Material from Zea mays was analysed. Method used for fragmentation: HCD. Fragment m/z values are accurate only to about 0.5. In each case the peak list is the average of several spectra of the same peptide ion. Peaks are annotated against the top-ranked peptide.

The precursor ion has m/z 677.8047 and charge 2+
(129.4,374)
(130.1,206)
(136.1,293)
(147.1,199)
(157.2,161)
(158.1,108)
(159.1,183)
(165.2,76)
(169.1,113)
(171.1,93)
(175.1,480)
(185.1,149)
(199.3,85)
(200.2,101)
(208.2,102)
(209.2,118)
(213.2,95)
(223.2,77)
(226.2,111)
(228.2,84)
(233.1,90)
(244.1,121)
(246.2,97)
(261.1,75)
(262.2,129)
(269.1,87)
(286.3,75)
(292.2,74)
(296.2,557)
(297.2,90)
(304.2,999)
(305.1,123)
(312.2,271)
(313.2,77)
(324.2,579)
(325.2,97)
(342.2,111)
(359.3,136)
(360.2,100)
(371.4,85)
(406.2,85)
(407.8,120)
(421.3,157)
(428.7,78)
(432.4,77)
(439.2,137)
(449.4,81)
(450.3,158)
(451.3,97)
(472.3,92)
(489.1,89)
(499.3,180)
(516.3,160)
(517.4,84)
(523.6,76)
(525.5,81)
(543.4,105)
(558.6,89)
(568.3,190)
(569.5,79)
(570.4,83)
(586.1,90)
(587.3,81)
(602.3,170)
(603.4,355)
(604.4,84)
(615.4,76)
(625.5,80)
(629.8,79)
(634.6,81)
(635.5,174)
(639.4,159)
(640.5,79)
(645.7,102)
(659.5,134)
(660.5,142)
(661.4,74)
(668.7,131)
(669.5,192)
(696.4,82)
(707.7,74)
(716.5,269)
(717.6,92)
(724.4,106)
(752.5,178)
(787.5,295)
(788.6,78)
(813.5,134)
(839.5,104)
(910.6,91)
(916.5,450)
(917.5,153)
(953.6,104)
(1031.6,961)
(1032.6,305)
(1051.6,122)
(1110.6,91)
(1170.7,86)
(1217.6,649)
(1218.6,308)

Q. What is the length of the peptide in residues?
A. 11 residues.

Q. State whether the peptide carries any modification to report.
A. No modification to report.

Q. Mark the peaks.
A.
- y1 +R, 175.1
- y2 +E, 304.2
- y4 +PD, 516.3
- y5 +S, 603.4
- y6 +L, 716.5
- y7 +A, 787.5
- y8 +E, 916.5
- y9 +D, 1031.6
- y10 +W, 1217.6
- b2 +HW, 324.2
- b3 +D, 439.2
- b4 +E, 568.3
- b5 +A, 639.4
- b6 +L, 752.5
- b7 +S, 839.5
- b9 +PD, 1051.6
- y1-H2O, 157.2
- y2-H2O, 286.3
- y4-NH3, 499.3
- b3-H2O, 421.3
- a2, 296.2
- imm. W, 159.1
- b4 isotope, 569.5
- y5 isotope, 604.4
- b5 isotope, 640.5
- y6 isotope, 717.6
- y7 isotope, 788.6
- y8 isotope, 917.5
- y9 isotope, 1032.6
- y10 isotope, 1218.6

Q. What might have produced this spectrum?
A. HWDEALSPDER
Certainty: 99%